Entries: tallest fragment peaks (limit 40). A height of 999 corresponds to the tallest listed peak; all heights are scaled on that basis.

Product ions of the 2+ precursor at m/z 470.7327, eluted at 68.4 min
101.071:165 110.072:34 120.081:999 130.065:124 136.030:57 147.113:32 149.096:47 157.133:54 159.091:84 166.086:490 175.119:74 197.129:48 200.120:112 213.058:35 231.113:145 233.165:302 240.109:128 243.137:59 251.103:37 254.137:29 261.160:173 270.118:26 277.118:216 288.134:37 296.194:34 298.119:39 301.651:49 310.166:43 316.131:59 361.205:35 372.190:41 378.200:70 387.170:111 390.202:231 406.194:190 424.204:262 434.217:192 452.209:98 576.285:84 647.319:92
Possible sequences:
1. FIEWAQF 95%
Mods: none
Molecular formula: C48H61N9O11
Error: +1.9 ppm
Intensity explained: 59%
Cleavages seen: 5 of 6
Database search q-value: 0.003
Cleavage: one end was not made by the enzyme
Assignments:
ion	m/z
imm Q	101.07
imm F	120.08
imm W	159.09
y(1)	166.09
a(2)	233.17
b(2)	261.16
y(2)-NH3	277.12
internal EW-CO	288.13
internal EW-H2O	298.12
internal EW	316.13
b(3)-H2O	372.19
b(3)	390.20
b(4)	576.29
b(5)	647.32

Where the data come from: Digested with trypsin.